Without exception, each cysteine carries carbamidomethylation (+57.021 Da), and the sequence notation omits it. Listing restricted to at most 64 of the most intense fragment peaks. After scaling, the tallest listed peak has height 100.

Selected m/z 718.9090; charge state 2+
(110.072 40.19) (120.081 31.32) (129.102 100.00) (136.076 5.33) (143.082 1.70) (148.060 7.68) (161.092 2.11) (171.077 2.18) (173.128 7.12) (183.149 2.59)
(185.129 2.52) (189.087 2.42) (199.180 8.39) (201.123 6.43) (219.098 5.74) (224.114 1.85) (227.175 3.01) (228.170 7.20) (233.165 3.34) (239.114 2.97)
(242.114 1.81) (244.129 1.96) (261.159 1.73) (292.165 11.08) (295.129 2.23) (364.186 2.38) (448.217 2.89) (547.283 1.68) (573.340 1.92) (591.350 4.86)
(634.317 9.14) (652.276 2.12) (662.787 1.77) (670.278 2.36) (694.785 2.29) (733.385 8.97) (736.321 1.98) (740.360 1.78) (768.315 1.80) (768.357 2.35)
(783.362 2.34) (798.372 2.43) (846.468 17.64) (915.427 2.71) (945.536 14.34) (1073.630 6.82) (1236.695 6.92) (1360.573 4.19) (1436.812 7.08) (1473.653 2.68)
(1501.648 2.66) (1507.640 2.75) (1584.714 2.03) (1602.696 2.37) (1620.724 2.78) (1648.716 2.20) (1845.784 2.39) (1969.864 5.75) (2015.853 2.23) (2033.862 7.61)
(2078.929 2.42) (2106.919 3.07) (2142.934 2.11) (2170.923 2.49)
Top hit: TVYKVLVSVGRSE, probability 99%
Mods: none
Intensity explained: 27%
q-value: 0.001
Protein: Serine/threonine-protein kinase Sgk3 (SGK3, Q96BR1)
Species: Homo sapiens
Cleavage: one end was not made by the enzyme
Stretches of unproven order: T1-V2, G10-S12
What each peak is:
(110.072 40.19) [unassigned] (120.081 31.32) [unassigned] (129.102 100.00) [unassigned] (136.076 5.33) [imm Y] (143.082 1.70) [unassigned] (148.060 7.68) [y1] (161.092 2.11) [unassigned] (171.077 2.18) [unassigned] (173.128 7.12) [a2] (183.149 2.59) [unassigned]
(185.129 2.52) [unassigned] (189.087 2.42) [unassigned] (199.180 8.39) [unassigned] (201.123 6.43) [b2] (219.098 5.74) [unassigned] (224.114 1.85) [unassigned] (227.175 3.01) [unassigned] (228.170 7.20) [unassigned] (233.165 3.34) [unassigned] (239.114 2.97) [unassigned]
(242.114 1.81) [unassigned] (244.129 1.96) [int. SVG] (261.159 1.73) [unassigned] (292.165 11.08) [unassigned] (295.129 2.23) [unassigned] (364.186 2.38) [b3] (448.217 2.89) [y4] (547.283 1.68) [y5] (573.340 1.92) [b5-H2O] (591.350 4.86) [b5]
(634.317 9.14) [y6] (652.276 2.12) [unassigned] (662.787 1.77) [unassigned] (670.278 2.36) [unassigned] (694.785 2.29) [unassigned] (733.385 8.97) [y7] (736.321 1.98) [unassigned] (740.360 1.78) [unassigned] (768.315 1.80) [unassigned] (768.357 2.35) [unassigned]
(783.362 2.34) [unassigned] (798.372 2.43) [unassigned] (846.468 17.64) [y8] (915.427 2.71) [unassigned] (945.536 14.34) [y9] (1073.630 6.82) [y10] (1236.695 6.92) [y11] (1360.573 4.19) [unassigned] (1436.812 7.08) [p] (1473.653 2.68) [unassigned]
(1501.648 2.66) [unassigned] (1507.640 2.75) [unassigned] (1584.714 2.03) [unassigned] (1602.696 2.37) [unassigned] (1620.724 2.78) [unassigned] (1648.716 2.20) [unassigned] (1845.784 2.39) [unassigned] (1969.864 5.75) [unassigned] (2015.853 2.23) [unassigned] (2033.862 7.61) [unassigned]
(2078.929 2.42) [unassigned] (2106.919 3.07) [unassigned] (2142.934 2.11) [unassigned] (2170.923 2.49) [unassigned]

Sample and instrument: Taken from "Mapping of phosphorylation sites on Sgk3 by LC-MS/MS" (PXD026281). The sample comes from Homo sapiens. Experimental condition: strain: HEK 293T cells (expression host); material: purified recombinant Sgk3 protein; extract: GluC digest. Protein digestion was performed with Glu-C. Measured on Q Exactive. Peaks come from MaxQuant's processed lists, in which most multiply charged fragments are given as 1+.